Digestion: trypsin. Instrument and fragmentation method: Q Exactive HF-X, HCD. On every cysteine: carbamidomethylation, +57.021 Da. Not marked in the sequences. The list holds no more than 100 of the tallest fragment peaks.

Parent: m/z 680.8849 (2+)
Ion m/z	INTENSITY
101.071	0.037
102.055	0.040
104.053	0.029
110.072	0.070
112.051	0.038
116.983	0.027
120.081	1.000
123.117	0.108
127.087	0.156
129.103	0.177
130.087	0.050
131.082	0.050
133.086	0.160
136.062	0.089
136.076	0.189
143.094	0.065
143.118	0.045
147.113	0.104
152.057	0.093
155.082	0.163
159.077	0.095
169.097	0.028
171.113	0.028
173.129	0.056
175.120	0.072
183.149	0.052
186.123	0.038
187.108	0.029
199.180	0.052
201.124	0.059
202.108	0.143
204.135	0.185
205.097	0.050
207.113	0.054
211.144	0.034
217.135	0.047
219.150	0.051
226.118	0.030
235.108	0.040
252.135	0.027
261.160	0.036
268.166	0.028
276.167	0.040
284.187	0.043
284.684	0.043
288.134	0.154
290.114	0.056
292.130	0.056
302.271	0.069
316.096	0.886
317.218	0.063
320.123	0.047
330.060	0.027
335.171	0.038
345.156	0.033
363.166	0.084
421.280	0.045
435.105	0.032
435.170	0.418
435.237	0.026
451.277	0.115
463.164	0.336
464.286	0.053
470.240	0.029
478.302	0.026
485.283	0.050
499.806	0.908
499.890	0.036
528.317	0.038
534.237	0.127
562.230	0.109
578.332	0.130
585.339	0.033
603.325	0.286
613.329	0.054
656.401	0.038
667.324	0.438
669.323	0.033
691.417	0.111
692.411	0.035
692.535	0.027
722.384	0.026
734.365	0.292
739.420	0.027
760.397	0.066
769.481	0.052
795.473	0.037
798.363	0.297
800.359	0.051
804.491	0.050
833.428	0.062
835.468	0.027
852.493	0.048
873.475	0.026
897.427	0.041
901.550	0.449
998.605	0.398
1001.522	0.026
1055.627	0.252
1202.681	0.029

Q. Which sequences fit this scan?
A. ASFGPPLINFLGK
Est. probability: 0.99

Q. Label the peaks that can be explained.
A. 120.081 [immonium F]; 129.103 [y1-18]; 130.087 [y1-17]; 131.082 [a2]; 147.113 [y1]; 159.077 [b2]; 186.123 [y2-18]; 187.108 [y2-17]; 204.135 [y2]; 252.135 [int(GPP)]; 288.134 [b3-18]; 292.130 [int(SFG)]; 317.218 [y3]; 335.171 [a4]; 345.156 [b4-18]; 363.166 [b4]; 421.280 [int(PPLI)]; 451.277 [y8(2+)]; 464.286 [y4]; 499.806 [y9(2+)]; 528.317 [y10(2+)]; 578.332 [y5]; 585.339 [int(PLINF)]; 691.417 [y6]; 804.491 [y7]; 901.550 [y8]; 998.605 [y9]; 1055.627 [y10]; 1202.681 [y11]

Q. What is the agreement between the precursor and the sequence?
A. m/z calculated: 680.8848. Resulting error: +0.1 ppm.

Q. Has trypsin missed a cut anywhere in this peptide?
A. None were missed.

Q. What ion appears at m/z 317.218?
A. The ion y3 accounts for m/z 317.218: the last 3 residues (LGK), charge 1+.

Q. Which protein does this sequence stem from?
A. Plastid lipid-associated protein/fibrillin conserved domain-containing protein (Esi_0008_0246, D7G781), residues 201 to 213.